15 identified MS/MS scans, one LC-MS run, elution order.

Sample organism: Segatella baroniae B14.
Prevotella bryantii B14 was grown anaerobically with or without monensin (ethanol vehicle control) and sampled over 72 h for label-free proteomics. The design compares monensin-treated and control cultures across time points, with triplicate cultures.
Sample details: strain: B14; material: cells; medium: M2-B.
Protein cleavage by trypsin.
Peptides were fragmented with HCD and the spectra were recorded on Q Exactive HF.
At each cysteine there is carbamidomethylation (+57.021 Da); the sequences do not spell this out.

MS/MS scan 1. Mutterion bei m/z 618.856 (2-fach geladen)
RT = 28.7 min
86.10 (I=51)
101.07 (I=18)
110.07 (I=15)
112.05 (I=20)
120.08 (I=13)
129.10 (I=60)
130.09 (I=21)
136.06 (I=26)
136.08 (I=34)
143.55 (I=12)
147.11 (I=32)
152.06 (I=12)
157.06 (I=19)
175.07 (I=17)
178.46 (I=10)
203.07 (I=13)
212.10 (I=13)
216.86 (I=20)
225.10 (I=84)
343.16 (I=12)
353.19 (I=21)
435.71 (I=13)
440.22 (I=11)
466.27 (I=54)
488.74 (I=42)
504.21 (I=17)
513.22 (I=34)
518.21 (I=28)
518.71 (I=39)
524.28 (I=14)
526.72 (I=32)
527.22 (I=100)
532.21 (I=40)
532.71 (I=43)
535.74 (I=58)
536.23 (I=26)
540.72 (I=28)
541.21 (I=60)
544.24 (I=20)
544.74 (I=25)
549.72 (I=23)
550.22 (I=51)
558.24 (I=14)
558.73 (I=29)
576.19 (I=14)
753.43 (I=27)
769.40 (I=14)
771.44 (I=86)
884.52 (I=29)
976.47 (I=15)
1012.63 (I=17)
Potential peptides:
1. SHKIPAGGLQTK	0.90
Interpreted peaks: y_1 (147.11) | y_8 (771.44) | y_9 (884.52) | y_10 (1012.63) | b_2 (225.10) | b_3 (353.19) | b_4 (466.27) | y_1-H2O (129.10) | y_1-NH3 (130.09) | y_8-H2O (753.43) | int. PAGGLQ (524.28) | imm L/I (86.10) | imm Q (101.07) | imm H (110.07)

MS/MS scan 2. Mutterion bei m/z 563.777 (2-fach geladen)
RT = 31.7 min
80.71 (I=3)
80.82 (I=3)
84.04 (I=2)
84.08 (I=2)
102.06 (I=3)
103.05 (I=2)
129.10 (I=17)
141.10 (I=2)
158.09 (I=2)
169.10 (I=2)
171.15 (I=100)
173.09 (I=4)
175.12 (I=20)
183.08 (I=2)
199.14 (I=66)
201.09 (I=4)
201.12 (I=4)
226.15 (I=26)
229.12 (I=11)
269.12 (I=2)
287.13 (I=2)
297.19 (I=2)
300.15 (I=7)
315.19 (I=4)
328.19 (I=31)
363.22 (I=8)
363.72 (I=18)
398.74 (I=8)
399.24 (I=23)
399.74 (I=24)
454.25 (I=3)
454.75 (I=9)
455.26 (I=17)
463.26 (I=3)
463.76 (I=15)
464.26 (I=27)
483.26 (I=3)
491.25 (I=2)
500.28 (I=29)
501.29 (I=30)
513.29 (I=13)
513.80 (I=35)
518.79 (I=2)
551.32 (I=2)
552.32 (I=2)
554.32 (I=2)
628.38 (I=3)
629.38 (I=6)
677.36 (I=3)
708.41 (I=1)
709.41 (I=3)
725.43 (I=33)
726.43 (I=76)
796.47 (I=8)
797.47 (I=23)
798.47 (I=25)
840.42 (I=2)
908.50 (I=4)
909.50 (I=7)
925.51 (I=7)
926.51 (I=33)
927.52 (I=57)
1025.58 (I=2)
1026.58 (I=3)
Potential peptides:
1. GTQYSVATGSR	0.85
Interpreted peaks: y_1 (175.12) | y_5 (491.25) | y_7 (677.36) | y_8 (840.42) | b_3 (287.13) | y_1-NH3 (158.09) | b_3-H2O (269.12) | imm Q-NH3 (84.04)
Apparently also in the isolation window: VVEAPKPVER/2 at m/z 562.33, with b_2 (199.14) | b_3 (328.19) | y_4 (500.28) | y_5 (628.38) | y_6 (725.43) | y_7 (796.47) | y_8 (925.51)

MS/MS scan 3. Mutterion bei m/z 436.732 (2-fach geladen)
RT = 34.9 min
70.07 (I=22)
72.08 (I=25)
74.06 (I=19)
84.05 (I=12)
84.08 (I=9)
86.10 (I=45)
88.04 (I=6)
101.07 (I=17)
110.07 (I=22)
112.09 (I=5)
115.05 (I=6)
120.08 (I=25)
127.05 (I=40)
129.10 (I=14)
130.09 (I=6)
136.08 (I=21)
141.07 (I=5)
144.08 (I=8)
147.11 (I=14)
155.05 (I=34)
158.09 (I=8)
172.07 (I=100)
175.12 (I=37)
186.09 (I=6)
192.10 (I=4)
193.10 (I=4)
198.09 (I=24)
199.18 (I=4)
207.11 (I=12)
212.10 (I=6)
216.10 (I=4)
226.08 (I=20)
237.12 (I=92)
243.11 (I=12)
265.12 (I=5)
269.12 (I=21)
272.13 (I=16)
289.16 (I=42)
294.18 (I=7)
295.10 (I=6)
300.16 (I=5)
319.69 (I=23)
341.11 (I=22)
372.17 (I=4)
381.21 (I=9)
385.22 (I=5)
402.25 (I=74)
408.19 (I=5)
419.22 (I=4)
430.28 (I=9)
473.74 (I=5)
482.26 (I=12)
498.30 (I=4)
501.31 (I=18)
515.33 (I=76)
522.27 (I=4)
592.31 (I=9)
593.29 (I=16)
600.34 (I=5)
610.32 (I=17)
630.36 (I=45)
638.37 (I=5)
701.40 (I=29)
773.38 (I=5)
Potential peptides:
1. GNADLINR	0.99
Interpreted peaks: y_1 (175.12) | y_2 (289.16) | y_3 (402.25) | y_4 (515.33) | y_5 (630.36) | y_6 (701.40) | b_2 (172.07) | b_3 (243.11) | y_1-NH3 (158.09) | y_2-NH3 (272.13) | y_3-NH3 (385.22) | y_4-NH3 (498.30) | b_2-NH3 (155.05) | b_3-NH3 (226.08) | b_4-NH3 (341.11) | a_2 (144.08) | int. NA (186.09) | int. ADL (300.16) | imm L/I (86.10) | imm D (88.04) | imm R-NH3 (112.09)
Apparently also in the isolation window: TYQTSFK/2 at m/z 437.72, with y_1 (147.11) | b_2 (265.12) | y_2 (294.18) | y_3 (381.21) | y_4 (482.26) | y_5 (610.32) | y_6 (773.38)

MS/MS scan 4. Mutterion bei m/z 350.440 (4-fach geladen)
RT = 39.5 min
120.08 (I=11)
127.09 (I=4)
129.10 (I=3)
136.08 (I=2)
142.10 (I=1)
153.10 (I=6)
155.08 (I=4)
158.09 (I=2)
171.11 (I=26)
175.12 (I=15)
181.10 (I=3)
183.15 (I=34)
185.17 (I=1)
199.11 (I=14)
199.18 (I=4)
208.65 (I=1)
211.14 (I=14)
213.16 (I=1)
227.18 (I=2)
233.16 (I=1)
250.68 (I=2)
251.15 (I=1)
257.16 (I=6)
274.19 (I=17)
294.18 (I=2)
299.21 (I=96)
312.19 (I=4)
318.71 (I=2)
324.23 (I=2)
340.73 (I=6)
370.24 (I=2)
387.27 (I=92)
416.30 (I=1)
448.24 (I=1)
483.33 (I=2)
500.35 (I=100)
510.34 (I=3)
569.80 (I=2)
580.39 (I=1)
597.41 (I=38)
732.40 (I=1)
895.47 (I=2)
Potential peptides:
1. FIDKYSNDLRK	0.90
Interpreted peaks: y_3 (416.30) | y_3 2+ (208.65) | y_6 (732.40) | y_7 (895.47) | y_7 2+ (448.24) | y_9 2+ (569.80) | y_1-H2O (129.10) | y_4-H2O 2+ (257.16) | a_2 (233.16) | imm F (120.08) | imm Y (136.08)

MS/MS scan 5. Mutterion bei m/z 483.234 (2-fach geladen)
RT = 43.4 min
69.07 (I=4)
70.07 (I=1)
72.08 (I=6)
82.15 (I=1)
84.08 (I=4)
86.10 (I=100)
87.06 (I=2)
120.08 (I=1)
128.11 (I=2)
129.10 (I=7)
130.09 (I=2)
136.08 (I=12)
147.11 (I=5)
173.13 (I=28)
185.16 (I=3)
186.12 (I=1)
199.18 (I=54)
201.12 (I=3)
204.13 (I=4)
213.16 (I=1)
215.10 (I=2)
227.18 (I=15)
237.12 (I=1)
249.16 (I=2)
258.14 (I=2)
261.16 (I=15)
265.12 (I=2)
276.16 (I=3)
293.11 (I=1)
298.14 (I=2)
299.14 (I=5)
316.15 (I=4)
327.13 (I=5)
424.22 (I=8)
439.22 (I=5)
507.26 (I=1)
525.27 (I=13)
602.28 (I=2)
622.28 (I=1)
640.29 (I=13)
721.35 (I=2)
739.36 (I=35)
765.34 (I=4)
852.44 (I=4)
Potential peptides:
1. SIYYYEK	0.99
Interpreted peaks: y_1 (147.11) | y_2 (276.16) | y_3 (439.22) | y_4 (602.28) | y_5 (765.34) | b_2 (201.12) | y_1-H2O (129.10) | y_1-NH3 (130.09) | y_2-H2O (258.14) | a_2 (173.13) | int. YE-CO (265.12) | int. YE (293.11) | int. YY-CO (299.14) | int. YY (327.13) | imm K-NH3 (84.08) | imm L/I (86.10) | imm Y (136.08)
Apparently also in the isolation window: IIVDTYGGK/2 at m/z 483.27, with y_2 (204.13) | b_2 (227.18) | y_3 (261.16) | y_4 (424.22) | y_5 (525.27) | y_6 (640.29) | y_7 (739.36) | y_8 (852.44)

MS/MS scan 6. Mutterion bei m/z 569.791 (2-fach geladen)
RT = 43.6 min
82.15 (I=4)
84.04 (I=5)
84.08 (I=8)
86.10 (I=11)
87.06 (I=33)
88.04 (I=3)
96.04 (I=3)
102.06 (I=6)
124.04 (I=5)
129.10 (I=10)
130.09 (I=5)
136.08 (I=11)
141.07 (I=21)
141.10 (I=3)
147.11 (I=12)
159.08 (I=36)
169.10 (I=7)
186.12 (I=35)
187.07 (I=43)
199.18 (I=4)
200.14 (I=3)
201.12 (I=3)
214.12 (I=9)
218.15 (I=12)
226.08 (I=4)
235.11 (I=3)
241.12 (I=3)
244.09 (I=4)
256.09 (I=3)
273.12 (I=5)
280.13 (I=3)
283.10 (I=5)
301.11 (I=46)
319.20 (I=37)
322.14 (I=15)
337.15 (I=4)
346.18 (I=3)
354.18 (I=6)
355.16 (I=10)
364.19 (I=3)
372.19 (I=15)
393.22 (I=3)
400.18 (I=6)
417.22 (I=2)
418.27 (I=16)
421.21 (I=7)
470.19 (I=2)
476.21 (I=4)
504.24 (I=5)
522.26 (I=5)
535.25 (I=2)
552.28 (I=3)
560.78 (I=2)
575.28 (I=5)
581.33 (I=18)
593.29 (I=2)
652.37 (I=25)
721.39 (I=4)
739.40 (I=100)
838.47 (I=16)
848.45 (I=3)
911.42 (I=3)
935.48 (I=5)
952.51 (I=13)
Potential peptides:
1. GENVSAYVTAK	0.99
Interpreted peaks: y_1 (147.11) | y_2 (218.15) | y_3 (319.20) | y_4 (418.27) | y_5 (581.33) | y_6 (652.37) | y_7 (739.40) | y_8 (838.47) | y_9 (952.51) | b_2 (187.07) | b_3 (301.11) | b_4 (400.18) | y_1-H2O (129.10) | y_1-NH3 (130.09) | y_2-H2O (200.14) | y_2-NH3 (201.12) | y_7-H2O (721.39) | y_9-NH3 (935.48) | b_3-H2O (283.10) | b_5-NH3 (470.19) | a_2 (159.08) | a_3 (273.12) | a_4 (372.19) | p-H2O 2+ (560.78) | int. NV-CO (186.12) | int. NV (214.12) | int. EN-H2O (226.08) | int. AY (235.11) | int. EN (244.09) | int. SAY (322.14) | int. VSAY (421.21) | imm E-H2O (84.04) | imm K-NH3 (84.08) | imm N (87.06) | imm E (102.06) | imm Y (136.08)

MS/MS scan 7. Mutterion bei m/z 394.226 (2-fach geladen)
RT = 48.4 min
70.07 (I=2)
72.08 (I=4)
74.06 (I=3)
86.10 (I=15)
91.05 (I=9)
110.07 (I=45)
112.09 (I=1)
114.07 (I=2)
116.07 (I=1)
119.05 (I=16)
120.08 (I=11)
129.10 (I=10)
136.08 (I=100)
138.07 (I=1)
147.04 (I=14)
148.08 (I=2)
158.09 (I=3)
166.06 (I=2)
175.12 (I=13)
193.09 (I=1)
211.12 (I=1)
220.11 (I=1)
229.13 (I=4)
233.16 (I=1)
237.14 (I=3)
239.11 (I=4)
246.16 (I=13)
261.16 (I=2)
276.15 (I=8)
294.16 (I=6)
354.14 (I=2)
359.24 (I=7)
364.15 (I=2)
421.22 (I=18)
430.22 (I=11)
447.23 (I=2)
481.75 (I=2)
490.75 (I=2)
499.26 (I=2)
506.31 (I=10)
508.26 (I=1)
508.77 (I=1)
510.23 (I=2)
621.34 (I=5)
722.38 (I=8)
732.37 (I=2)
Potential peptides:
1. AGLVWNK	0.85
Interpreted peaks: y_2 (261.16) | y_3 (447.23) | y_1-H2O (129.10) | imm V (72.08) | imm L/I (86.10)
Apparently also in the isolation window: YGVHTDFIAR/3 at m/z 393.54, with y_1 (175.12) | y_2 (246.16) | y_3 (359.24) | y_4 (506.31) | y_5 (621.34) | y_6 (722.38)

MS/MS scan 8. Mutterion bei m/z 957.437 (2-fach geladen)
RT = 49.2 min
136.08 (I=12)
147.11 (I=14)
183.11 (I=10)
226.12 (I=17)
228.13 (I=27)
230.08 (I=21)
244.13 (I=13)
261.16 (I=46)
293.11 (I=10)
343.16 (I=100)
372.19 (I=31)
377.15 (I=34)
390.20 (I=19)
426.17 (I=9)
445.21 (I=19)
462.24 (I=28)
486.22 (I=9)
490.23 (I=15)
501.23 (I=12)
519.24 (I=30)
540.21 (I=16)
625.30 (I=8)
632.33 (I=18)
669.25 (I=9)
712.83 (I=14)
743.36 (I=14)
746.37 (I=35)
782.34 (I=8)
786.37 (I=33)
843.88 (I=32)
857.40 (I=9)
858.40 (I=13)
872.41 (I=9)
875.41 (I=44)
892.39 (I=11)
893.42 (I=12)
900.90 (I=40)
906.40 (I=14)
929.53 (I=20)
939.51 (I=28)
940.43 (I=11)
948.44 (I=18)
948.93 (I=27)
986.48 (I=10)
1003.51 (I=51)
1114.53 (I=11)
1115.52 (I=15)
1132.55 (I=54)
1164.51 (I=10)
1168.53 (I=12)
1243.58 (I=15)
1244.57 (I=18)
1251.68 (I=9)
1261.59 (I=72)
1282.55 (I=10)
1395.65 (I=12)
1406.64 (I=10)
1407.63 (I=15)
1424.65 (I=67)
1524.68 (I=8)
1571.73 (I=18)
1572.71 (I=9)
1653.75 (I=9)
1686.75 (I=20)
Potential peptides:
1. INDFYEEKENLEENK	0.99
Interpreted peaks: y_1 (147.11) | y_2 (261.16) | y_3 (390.20) | y_4 (519.24) | y_5 (632.33) | y_6 (746.37) | y_7 (875.41) | y_8 (1003.51) | y_9 (1132.55) | y_10 (1261.59) | y_11 (1424.65) | y_11 2+ (712.83) | y_12 (1571.73) | y_12 2+ (786.37) | y_13 (1686.75) | y_13 2+ (843.88) | y_14 2+ (900.90) | b_2 (228.13) | b_3 (343.16) | b_4 (490.23) | b_6 (782.34) | b_10 (1282.55) | b_11 (1395.65) | b_12 (1524.68) | y_2-NH3 (244.13) | y_3-H2O (372.19) | y_4-H2O (501.23) | y_7-H2O (857.40) | y_8-NH3 (986.48) | y_9-NH3 (1115.52) | y_10-H2O (1243.58) | y_10-NH3 (1244.57) | y_11-H2O (1406.64) | y_11-NH3 (1407.63) | y_14-NH3 2+ (892.39) | a_4 (462.24) | p-H2O 2+ (948.44) | p-NH3 2+ (948.93) | int. ND (230.08) | int. YE (293.11) | int. NDF (377.15) | int. DFY (426.17) | int. ENLE (486.22) | int. NDFY (540.21) | imm Y (136.08)

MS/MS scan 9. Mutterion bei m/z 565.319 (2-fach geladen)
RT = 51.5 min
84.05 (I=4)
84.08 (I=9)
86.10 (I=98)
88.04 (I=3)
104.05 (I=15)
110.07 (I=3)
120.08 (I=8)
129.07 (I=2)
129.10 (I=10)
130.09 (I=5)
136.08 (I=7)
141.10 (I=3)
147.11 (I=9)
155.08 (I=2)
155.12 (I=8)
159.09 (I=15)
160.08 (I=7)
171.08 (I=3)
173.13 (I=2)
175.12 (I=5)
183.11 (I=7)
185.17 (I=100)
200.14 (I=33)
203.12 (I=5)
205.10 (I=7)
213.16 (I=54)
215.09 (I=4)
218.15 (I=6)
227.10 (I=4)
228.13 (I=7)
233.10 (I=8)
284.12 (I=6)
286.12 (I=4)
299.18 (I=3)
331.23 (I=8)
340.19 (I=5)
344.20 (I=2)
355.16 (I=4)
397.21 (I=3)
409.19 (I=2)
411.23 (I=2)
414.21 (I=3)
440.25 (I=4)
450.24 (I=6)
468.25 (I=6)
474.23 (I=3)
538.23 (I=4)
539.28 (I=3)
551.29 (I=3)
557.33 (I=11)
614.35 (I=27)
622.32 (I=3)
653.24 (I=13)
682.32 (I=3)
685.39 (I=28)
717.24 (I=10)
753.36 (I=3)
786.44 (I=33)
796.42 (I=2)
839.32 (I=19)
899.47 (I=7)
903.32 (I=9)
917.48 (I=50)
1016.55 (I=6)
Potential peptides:
1. IVMTAGPELAK	0.99
Interpreted peaks: y_1 (147.11) | y_2 (218.15) | y_3 (331.23) | y_5 (557.33) | y_6 (614.35) | y_7 (685.39) | y_8 (786.44) | y_9 (917.48) | y_10 (1016.55) | b_2 (213.16) | b_3 (344.20) | y_1-H2O (129.10) | y_1-NH3 (130.09) | y_2-H2O (200.14) | y_9-H2O (899.47) | y_9-H2O 2+ (450.24) | a_2 (185.17) | int. AG (129.07) | int. GP (155.08) | int. MT-CO (205.10) | int. MT-H2O (215.09) | int. PE (227.10) | int. MT (233.10) | int. GPE (284.12) | int. PEL (340.19) | int. AGPE (355.16) | int. GPEL (397.21) | int. PELA (411.23) | imm E-H2O (84.05) | imm K-NH3 (84.08) | imm L/I (86.10) | imm M (104.05)

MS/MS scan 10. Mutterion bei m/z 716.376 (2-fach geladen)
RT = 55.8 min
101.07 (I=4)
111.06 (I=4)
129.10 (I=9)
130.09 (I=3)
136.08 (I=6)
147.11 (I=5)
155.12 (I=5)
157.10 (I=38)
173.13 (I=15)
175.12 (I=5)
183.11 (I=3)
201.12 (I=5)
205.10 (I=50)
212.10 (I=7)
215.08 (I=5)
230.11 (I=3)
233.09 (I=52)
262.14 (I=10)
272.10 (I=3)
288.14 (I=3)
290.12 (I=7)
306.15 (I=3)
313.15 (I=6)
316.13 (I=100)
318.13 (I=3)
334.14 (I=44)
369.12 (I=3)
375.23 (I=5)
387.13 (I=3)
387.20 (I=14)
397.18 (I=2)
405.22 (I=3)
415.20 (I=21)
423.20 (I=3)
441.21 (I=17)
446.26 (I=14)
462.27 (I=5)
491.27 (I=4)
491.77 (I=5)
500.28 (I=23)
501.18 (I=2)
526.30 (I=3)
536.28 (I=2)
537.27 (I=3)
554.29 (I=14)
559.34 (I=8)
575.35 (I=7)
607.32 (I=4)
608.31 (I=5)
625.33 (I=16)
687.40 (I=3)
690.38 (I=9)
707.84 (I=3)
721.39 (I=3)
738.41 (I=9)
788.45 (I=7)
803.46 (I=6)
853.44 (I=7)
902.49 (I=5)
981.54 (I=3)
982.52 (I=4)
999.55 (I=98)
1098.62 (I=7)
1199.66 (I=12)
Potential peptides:
1. TMTVPNTQIAIDK	0.99
Interpreted peaks: y_1 (147.11) | y_2 (262.14) | y_3 (375.23) | y_4 (446.26) | y_5 (559.34) | y_6 (687.40) | y_7 (788.45) | y_8 (902.49) | y_9 (999.55) | y_9 2+ (500.28) | y_10 (1098.62) | y_11 (1199.66) | b_2 (233.09) | b_3 (334.14) | y_1-H2O (129.10) | y_1-NH3 (130.09) | y_9-H2O (981.54) | y_9-NH3 (982.52) | y_9-H2O 2+ (491.27) | y_9-NH3 2+ (491.77) | b_2-H2O (215.08) | b_3-H2O (316.13) | b_4-H2O (415.20) | a_2 (205.10) | a_3 (306.15) | int. TV-CO (173.13) | int. TV-H2O (183.11) | int. TV (201.12) | int. PN (212.10) | int. TQ (230.11) | int. PNT (313.15) | int. PNTQ (441.21) | int. PNTQI (554.29) | int. PNTQIA (625.33) | imm Q (101.07)

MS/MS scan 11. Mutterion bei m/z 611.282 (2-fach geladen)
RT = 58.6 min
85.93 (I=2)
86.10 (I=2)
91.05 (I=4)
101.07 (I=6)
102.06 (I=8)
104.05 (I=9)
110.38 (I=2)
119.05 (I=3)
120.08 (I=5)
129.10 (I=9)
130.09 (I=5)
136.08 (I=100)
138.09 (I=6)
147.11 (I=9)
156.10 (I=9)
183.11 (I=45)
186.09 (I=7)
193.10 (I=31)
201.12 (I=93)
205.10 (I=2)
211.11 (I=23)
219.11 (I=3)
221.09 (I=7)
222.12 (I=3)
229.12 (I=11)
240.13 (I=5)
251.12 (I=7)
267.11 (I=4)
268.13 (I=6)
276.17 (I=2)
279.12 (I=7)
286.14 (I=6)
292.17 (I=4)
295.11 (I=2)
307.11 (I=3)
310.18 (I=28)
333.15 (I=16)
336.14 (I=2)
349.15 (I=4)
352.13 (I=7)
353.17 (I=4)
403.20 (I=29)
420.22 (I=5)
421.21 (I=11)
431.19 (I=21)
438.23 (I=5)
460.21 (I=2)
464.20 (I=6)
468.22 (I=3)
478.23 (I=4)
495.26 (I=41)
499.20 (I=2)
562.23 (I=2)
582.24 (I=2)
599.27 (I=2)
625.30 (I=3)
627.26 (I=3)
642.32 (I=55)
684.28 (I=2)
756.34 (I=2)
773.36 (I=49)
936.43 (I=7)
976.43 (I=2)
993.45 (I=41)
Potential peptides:
1. EVGYMFGQYK	0.99
Interpreted peaks: y_1 (147.11) | y_2 (310.18) | y_3 (438.23) | y_4 (495.26) | y_5 (642.32) | y_6 (773.36) | y_7 (936.43) | y_8 (993.45) | b_2 (229.12) | b_3 (286.14) | y_1-H2O (129.10) | y_1-NH3 (130.09) | y_2-H2O (292.17) | y_3-H2O (420.22) | y_3-NH3 (421.21) | y_4-NH3 (478.23) | y_5-NH3 (625.30) | y_6-NH3 (756.34) | y_8-NH3 (976.43) | b_2-H2O (211.11) | b_3-H2O (268.13) | b_4-H2O (431.19) | b_5-H2O (562.23) | a_1 (102.06) | a_2 (201.12) | int. GQ (186.09) | int. GY-CO (193.10) | int. FG (205.10) | int. GY (221.09) | int. MF-CO (251.12) | int. YM-CO (267.11) | int. MF (279.12) | int. YM (295.11) | int. FGQ (333.15) | int. MFG (336.14) | int. GQY (349.15) | int. GYM (352.13) | int. MFGQ (464.20) | int. GYMF (499.20) | imm Q (101.07) | imm M (104.05) | imm F (120.08) | imm Y (136.08)

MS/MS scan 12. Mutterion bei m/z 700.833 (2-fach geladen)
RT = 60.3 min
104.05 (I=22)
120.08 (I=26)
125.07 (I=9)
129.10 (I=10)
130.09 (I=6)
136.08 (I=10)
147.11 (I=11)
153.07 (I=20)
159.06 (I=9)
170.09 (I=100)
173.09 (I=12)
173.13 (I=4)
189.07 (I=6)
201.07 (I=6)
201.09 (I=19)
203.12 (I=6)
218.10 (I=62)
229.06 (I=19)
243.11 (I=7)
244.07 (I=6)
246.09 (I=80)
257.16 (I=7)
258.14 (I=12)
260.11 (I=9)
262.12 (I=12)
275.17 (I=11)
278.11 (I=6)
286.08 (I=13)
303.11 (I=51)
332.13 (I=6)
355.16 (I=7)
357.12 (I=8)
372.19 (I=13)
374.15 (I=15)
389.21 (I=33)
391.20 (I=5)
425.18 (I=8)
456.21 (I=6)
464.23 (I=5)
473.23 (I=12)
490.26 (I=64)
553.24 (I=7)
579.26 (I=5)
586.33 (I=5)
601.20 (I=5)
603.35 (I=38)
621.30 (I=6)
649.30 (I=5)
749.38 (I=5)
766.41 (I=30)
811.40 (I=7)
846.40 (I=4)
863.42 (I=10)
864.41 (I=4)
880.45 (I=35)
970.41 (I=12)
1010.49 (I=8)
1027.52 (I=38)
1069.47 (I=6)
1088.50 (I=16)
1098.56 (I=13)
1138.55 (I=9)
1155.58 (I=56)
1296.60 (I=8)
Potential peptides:
1. NMGAFNYLTNQK	0.99
Interpreted peaks: y_1 (147.11) | y_2 (275.17) | y_3 (389.21) | y_4 (490.26) | y_5 (603.35) | y_6 (766.41) | y_7 (880.45) | y_8 (1027.52) | y_9 (1098.56) | y_10 (1155.58) | b_2 (246.09) | b_3 (303.11) | b_4 (374.15) | y_1-H2O (129.10) | y_1-NH3 (130.09) | y_2-H2O (257.16) | y_2-NH3 (258.14) | y_3-NH3 (372.19) | y_4-NH3 (473.23) | y_6-NH3 (749.38) | y_7-NH3 (863.42) | y_8-NH3 (1010.49) | y_10-NH3 (1138.55) | b_2-NH3 (229.06) | b_3-NH3 (286.08) | b_4-NH3 (357.12) | a_2 (218.10) | int. MG (189.07) | int. NQ (243.11) | int. MGA (260.11) | int. FN (262.12) | int. NY (278.11) | int. NYL (391.20) | int. FNY (425.18) | imm M (104.05) | imm F (120.08) | imm Y (136.08)

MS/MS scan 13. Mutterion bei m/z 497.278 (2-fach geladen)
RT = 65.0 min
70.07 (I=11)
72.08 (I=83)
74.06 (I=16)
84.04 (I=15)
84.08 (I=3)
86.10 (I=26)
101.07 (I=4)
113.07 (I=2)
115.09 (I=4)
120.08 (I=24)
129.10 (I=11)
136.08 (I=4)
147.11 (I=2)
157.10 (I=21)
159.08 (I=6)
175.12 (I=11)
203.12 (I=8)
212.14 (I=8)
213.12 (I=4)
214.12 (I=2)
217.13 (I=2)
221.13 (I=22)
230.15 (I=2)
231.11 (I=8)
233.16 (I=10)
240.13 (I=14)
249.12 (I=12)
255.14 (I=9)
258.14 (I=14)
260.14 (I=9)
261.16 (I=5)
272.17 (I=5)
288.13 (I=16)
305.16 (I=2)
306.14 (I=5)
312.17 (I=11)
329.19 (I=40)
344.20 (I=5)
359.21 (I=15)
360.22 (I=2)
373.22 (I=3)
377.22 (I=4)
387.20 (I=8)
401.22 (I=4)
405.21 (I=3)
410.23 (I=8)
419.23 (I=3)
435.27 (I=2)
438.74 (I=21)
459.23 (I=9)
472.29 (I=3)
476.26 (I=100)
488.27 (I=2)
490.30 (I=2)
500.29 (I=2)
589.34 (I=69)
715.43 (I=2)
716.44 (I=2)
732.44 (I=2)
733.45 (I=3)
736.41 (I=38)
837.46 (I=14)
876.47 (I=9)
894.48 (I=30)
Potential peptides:
1. VGTFIFGPR	0.99
Interpreted peaks: y_1 (175.12) | y_2 (272.17) | y_3 (329.19) | y_4 (476.26) | y_5 (589.34) | y_6 (736.41) | y_7 (837.46) | y_7 2+ (419.23) | y_8 (894.48) | b_2 (157.10) | b_3 (258.14) | b_4 (405.21) | y_2-NH3 (255.14) | y_3-NH3 (312.17) | y_4-NH3 (459.23) | y_7-H2O 2+ (410.23) | y_8-H2O (876.47) | y_8-H2O 2+ (438.74) | b_3-H2O (240.13) | b_4-H2O (387.20) | b_5-H2O (500.29) | a_2 (129.10) | a_3 (230.15) | a_4 (377.22) | p-H2O 2+ (488.27) | int. GT (159.08) | int. TF-CO (221.13) | int. TF-H2O (231.11) | int. FI-CO (233.16) | int. TF (249.12) | int. FI (261.16) | int. GTF-H2O (288.13) | int. GTF (306.14) | imm P (70.07) | imm V (72.08) | imm T (74.06) | imm L/I (86.10) | imm F (120.08)

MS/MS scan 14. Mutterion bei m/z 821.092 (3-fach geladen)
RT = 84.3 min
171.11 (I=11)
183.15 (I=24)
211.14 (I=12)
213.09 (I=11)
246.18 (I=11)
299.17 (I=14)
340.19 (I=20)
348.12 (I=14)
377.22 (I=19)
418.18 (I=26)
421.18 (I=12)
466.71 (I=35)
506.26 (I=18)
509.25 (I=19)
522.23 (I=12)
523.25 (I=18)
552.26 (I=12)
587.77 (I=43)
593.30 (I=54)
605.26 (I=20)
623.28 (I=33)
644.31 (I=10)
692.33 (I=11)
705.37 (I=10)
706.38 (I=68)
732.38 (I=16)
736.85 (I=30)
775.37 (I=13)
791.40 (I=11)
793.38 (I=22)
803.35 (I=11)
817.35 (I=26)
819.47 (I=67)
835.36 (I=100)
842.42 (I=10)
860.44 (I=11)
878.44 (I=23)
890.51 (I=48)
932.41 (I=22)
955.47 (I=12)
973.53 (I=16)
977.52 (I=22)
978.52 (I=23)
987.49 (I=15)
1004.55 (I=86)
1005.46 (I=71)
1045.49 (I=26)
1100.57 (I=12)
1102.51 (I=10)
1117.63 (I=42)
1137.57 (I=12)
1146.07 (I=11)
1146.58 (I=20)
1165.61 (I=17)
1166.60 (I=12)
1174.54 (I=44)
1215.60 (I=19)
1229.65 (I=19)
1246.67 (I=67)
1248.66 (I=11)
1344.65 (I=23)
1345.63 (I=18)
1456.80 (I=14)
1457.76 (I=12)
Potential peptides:
1. AVPADHTTPDPIELNALLSEMVK	0.99
Interpreted peaks: y_2 (246.18) | y_3 (377.22) | y_4 (506.26) | y_5 (593.30) | y_6 (706.38) | y_7 (819.47) | y_8 (890.51) | y_9 (1004.55) | y_10 (1117.63) | y_11 (1246.67) | y_13 (1456.80) | b_2 (171.11) | b_7 (692.33) | b_8 (793.38) | b_10 (1005.46) | b_11 (1102.51) | b_12 (1215.60) | b_13 (1344.65) | y_11-NH3 (1229.65) | y_21-NH3 2+ (1137.57) | b_8-H2O (775.37) | int. PI-CO (183.15) | int. PI (211.14) | int. PD (213.09) | int. LNA (299.17) | int. PIE (340.19) | int. SEM (348.12) | int. PADH (421.18) | int. PADHT (522.23) | int. PADHTT (623.28)

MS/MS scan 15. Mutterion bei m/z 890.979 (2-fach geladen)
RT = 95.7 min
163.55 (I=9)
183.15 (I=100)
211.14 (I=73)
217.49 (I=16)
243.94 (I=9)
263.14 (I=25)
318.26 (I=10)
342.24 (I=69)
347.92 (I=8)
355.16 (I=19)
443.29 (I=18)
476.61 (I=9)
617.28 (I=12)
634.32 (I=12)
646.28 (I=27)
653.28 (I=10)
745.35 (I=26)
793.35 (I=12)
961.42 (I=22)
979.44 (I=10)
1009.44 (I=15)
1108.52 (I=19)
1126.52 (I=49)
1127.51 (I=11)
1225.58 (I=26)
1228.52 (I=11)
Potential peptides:
1. VPAADYQFSFVLTPIL	0.90
Interpreted peaks: y_3 (342.24) | y_4 (443.29) | b_6 (617.28) | b_7 (745.35) | b_9 (979.44) | b_10 (1126.52) | b_11 (1225.58) | b_10-H2O (1108.52) | int. PAAD (355.16) | int. PAADYQ (646.28)